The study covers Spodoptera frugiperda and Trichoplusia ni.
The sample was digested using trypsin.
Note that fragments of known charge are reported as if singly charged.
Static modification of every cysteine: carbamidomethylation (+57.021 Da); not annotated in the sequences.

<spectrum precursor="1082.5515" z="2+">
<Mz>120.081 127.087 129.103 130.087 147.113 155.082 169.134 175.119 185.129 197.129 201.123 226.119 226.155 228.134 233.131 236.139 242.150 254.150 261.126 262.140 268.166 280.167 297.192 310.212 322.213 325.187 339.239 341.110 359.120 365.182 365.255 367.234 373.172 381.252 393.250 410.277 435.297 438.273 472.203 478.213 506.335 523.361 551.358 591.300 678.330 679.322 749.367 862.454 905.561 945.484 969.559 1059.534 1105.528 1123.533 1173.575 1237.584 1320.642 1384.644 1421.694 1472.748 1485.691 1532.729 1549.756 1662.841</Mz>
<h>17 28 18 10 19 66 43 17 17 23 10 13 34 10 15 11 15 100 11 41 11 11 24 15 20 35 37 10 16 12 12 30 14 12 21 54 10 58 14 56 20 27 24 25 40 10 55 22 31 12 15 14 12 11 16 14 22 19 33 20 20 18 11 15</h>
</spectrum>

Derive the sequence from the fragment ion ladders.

The 2+ precursor at m/z 1082.5515 corresponds to a neutral mass of 2163.088 Da.

In the y series, reading runs from the C-terminus and begins at water plus a proton (19.018):
y1 147.113: +128.095 = K
y2 262.140: +115.027 = D
y4 478.213: +216.073 = perhaps D + T, or E + S (order unknown)
y5 591.300: +113.087 = L/I
y6 678.330: +87.030 = S
y7 749.367: +71.037 = A
y8 862.454: +113.087 = L/I
y10 1123.533: +261.079 = perhaps C(+57.02) + T, or M(+15.99) + N (order unknown)
y11 1237.584: +114.051 = N
y12 1384.644: +147.060 = F
y13 1485.691: +101.047 = T
Gap between the last y ion and the whole peptide (MH+): 678.40 = a stretch that the mass alone does not identify

Reading the b ions from the N-terminus, with a proton (1.007) as the start:
b2 155.082: +154.075 = perhaps G + P (order unknown)
b3 254.150: +99.068 = V
b4 367.234: +113.084 = L/I
b5 438.273: +71.039 = A
b6 551.358: +113.085 = L/I

Given the precursor mass, the b ion at 551.358 and the y ion at 1485.691 break bonds that are 128.05 apart: Q

These steps get as far as <gap 154.075>VLALQTFN<gap 261.079>LASL<gap 216.073>DK, leaving the gaps open. Mass does not tell L from I, so L stands for either.

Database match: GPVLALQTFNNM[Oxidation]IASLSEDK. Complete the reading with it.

GP weighs 154.074, for the gap of 154.075.
NM[Oxidation] weighs 261.078, for the gap of 261.079.
SE weighs 216.075, for the gap of 216.073.
Peptide mass: 2163.088 Da (calculated).

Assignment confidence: 99%
What each peak is:
- 254.150: b3
- 155.082: b2
- 438.273: b5
- 478.213: y4
- 749.367: y7
- 410.277: a5
- 169.134: int(PV-CO)
- 262.140: y2
- 678.330: y6
- 339.239: a4
- 226.155: a3
- 1421.694: y13-CH4SO
- 367.234: b4
- 127.087: a2
- 523.361: a6
- 591.300: y5
- 551.358: b6
- 197.129: int(PV)
- 862.454: y8
- 1320.642: y12-CH4SO
- 1485.691: y13
- 1384.644: y12
- 147.113: y1
- 129.103: y1-H2O
- 120.081: imm(F)
- 185.129: int(LA)
- 1173.575: y11-CH4SO
- 233.131: int(M[Oxidation]I-CO)
- 242.150: int(LQ)
- 310.212: int(PVL)
- 1662.841: y15-CH4SO
- 1237.584: y11
- 1059.534: y10-CH4SO
- 373.172: y3-H2O
- 945.484: y9-CH4SO
- 381.252: int(PVLA)
- 1105.528: y10-H2O
- 1123.533: y10
- 1549.756: y14-CH4SO
- 236.139: b3-H2O
- 261.126: int(M[Oxidation]I)
- 201.123: int(SL)
- 130.087: y1-NH3